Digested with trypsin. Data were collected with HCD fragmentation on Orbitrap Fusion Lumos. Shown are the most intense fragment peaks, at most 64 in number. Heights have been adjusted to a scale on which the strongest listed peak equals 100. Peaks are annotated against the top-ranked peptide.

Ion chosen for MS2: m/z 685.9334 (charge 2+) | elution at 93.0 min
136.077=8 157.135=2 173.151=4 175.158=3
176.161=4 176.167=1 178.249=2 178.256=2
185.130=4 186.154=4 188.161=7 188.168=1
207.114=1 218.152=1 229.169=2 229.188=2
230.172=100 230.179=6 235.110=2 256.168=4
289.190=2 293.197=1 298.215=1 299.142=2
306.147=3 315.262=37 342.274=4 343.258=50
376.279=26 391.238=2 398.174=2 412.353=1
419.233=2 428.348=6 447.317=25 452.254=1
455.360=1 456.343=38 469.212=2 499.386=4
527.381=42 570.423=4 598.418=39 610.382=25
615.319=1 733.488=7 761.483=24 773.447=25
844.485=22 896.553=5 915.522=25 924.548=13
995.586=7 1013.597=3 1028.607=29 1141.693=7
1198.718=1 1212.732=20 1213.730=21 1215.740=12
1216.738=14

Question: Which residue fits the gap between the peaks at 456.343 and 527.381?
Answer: For a gap of 71.038, the match is alanine (A), with residue mass 71.037.

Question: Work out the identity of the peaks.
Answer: 230.17 cleaved tag; 343.26 b1+; 527.38 b3+; 598.42 b4+; 456.34 b2+; 315.26 a1+; 1028.61 y7+; 376.28 y1+; 447.32 y2+; 773.45 y4+; 915.52 y6+; 610.38 y3+; 761.48 b5+; 844.49 y5+; 924.55 b6+; 136.08 Y immonium; 733.49 a5+; 995.59 b7+; 428.35 a2+; 896.55 a6+; 570.42 a4+; 256.17 internal LAA; 499.39 a3+; 185.13 internal LA; 306.15 internal AAY; 157.14 internal LA-CO; 398.17 internal AYY; 419.23 internal LAAY; 469.21 internal AAYY; 235.11 internal AY; 207.11 internal AY-CO

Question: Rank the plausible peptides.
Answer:
#1 (tmt)-ILAAYYAK(tmt) | high, 99%

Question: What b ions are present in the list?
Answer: b1, b2, b3, b4, b5, b6 and b7.

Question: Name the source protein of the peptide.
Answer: Threonine synthase (Dhaf_3053, B8G015), residues 268 to 275.